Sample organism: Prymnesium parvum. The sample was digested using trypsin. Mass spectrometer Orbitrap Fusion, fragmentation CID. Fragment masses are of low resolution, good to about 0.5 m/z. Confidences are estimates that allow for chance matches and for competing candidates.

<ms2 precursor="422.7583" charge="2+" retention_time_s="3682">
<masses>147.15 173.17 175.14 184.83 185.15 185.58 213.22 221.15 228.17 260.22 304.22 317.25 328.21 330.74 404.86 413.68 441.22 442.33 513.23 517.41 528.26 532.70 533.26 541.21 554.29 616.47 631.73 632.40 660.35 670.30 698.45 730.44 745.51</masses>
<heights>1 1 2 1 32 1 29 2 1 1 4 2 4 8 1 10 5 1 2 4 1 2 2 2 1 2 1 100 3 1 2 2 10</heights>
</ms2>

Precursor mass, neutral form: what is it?
843.502 Da, calculated as (m/z − 1.00728) × 2.

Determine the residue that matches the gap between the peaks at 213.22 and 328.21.
The step is 114.99; aspartate (D) has residue mass 115.03 and matches it.

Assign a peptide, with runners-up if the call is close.
VLDSLGIK
Confidence in the match: firm, 99%

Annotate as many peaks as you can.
{"a2+": 185.15, "b2+": 213.22, "b3+": 328.21, "precursor-H2O++": 413.68, "y5+": 517.41, "y6+": 632.40, "y7+": 745.51}

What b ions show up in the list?
b2 and b3.

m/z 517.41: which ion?
m/z 517.41 corresponds to y5+, i.e. the last 5 residues (SLGIK), charge 1+.

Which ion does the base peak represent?
The peak at m/z 632.40 is y6+: the last 6 residues (DSLGIK), charge 1+.

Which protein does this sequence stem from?
ATP-grasp domain-containing protein (AB1Y20_018302, A0AB34JRC0), residues 428 to 435.